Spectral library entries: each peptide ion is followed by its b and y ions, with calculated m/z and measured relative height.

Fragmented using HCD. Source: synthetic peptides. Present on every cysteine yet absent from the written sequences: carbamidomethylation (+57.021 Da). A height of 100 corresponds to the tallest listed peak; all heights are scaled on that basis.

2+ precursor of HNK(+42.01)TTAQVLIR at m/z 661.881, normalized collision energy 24
<pre>
  [175.119,29] (y1)
  [252.109,100] (b2)
  [288.203,10] (y2)
  [401.287,14] (y3)
  [422.215,33] (b3)
  [461.741,3] (b8^2+)
  [500.355,9] (y4)
  [518.283,6] (b9^2+)
  [523.262,12] (b4)
  [536.330,2] (y9^2+)
  [593.351,69] (y10^2+)
  [624.310,4] (b5)
  [628.414,9] (y5)
  [695.347,5] (b6)
  [699.451,16] (y6)
  [800.499,39] (y7)
  [823.406,9] (b7)
  [901.547,85] (y8)
  [922.474,11] (b8)
  [1035.558,13] (b9)
  [1071.652,96] (y9)
  [1148.642,15] (b10)
  [1185.695,71] (y10)
</pre>

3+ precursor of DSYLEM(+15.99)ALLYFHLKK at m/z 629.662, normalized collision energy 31
<pre>
  [147.113,19] (y1)
  [203.066,28] (b2)
  [275.208,19] (y2)
  [366.130,20] (b3)
  [388.292,14] (y3)
  [418.245,4] (y6^2+)
  [474.787,4] (y7^2+)
  [525.351,20] (y4)
  [531.329,4] (y8^2+)
  [566.847,18] (y9^2+)
  [640.365,36] (y10^2+)
  [672.419,31] (y5)
  [704.886,85] (y11^2+)
  [761.429,100] (y12^2+)
  [826.329,3] (b7)
  [835.482,73] (y6)
  [842.960,42] (y13^2+)
  [948.567,66] (y7)
  [1061.651,33] (y8)
  [1132.688,32] (y9)
  [1279.723,8] (y10)
  [1408.766,2] (y11)
</pre>

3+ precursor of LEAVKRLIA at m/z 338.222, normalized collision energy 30
<pre>
  [203.139,8] (y2)
  [243.134,13] (b2)
  [300.713,10] (y5^2+)
  [314.171,2] (b3)
  [349.221,5] (b6^2+)
  [350.247,31] (y6^2+)
  [385.766,35] (y7^2+)
  [405.763,15] (b7^2+)
  [450.287,28] (y8^2+)
  [472.324,30] (y4)
  [600.419,100] (y5)
  [697.436,5] (b6)
  [699.488,43] (y6)
  [770.525,7] (y7)
  [810.520,2] (b7)
</pre>

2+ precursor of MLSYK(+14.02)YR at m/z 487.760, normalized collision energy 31
<pre>
  [175.119,9] (y1)
  [245.132,13] (b2)
  [322.182,5] (y4^2+)
  [332.164,4] (b3)
  [338.182,5] (y2)
  [365.698,34] (y5^2+)
  [422.240,42] (y6^2+)
  [480.293,7] (y3)
  [643.356,16] (y4)
  [730.388,100] (y5)
  [800.401,2] (b6)
  [843.472,28] (y6)
</pre>

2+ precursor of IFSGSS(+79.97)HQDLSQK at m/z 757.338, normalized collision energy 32
<pre>
  [147.113,73] (y1)
  [261.160,95] (b2)
  [275.171,34] (y2)
  [348.192,18] (b3)
  [362.203,91] (y3)
  [428.220,14] (y7^2+)
  [475.287,80] (y4)
  [520.198,11] (b9^2+)
  [583.746,28] (y10^2+)
  [590.314,38] (y5)
  [627.262,100] (y11^2+)
  [700.796,62] (y12^2+)
  [718.373,45] (y6)
  [855.432,40] (y7)
  [1022.430,13] (y8)
  [1039.388,37] (b9)
  [1152.472,14] (b10)
  [1166.484,15] (y10)
  [1239.504,7] (b11)
  [1253.516,65] (y11)
  [1400.584,7] (y12)
</pre>

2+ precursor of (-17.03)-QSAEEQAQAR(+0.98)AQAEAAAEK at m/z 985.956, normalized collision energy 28
<pre>
  [147.113,11] (y1)
  [270.108,6] (b3)
  [276.155,14] (y2)
  [347.193,38] (y3)
  [399.151,59] (b4)
  [418.230,24] (y4)
  [489.267,35] (y5)
  [528.194,58] (b5)
  [618.309,24] (y6)
  [656.252,28] (b6)
  [689.346,41] (y7)
  [727.289,93] (b7)
  [817.405,30] (y8)
  [855.348,5] (b8)
  [888.442,100] (y9)
  [926.385,52] (b9)
  [1045.527,27] (y10)
  [1116.564,49] (y11)
  [1244.623,24] (y12)
  [1315.660,27] (y13)
  [1443.719,4] (y14)
</pre>